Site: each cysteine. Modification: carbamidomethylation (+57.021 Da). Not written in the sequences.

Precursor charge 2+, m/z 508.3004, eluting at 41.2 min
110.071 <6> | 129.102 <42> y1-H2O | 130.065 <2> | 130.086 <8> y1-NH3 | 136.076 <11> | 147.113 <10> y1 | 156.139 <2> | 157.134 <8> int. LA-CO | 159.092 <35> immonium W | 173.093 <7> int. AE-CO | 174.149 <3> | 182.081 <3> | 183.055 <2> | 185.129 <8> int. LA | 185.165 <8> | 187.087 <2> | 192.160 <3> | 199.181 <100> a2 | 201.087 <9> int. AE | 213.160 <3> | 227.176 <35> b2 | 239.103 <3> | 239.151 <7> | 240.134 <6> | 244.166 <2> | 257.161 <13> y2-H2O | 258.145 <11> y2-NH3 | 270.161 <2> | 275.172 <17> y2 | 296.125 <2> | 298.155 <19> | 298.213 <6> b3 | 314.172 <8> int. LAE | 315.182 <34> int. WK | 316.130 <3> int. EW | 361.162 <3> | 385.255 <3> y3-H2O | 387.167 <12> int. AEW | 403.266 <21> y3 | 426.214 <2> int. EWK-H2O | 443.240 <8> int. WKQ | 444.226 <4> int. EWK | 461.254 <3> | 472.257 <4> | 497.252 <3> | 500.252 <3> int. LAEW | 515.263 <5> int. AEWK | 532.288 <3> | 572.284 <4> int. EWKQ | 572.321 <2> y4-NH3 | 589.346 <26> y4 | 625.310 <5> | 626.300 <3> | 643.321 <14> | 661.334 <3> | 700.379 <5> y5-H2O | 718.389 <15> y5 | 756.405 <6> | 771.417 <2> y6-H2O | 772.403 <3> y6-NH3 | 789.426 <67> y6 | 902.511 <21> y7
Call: ILAEWKQK
Match probability: 0.99
Molecular formula: C48H78N12O12
Monoisotopic mass: 1014.5862 Da
Share of listed intensity explained: 81%
Backbone bonds with an ion: 7 of 7
Observed mass: 1014.586 Da
Order not shown by the fragments: none

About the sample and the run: The material is from Homo sapiens. Conditions of this sample: clinical group: histologically normal; time: adult; material: heart; extract: basic reversed-phase peptide fractionation; method: basic reversed-phase fractionation, LTQ Orbitrap Elite; fraction: 02. The proteins were cleaved with trypsin. MS2 fragmentation method: HCD.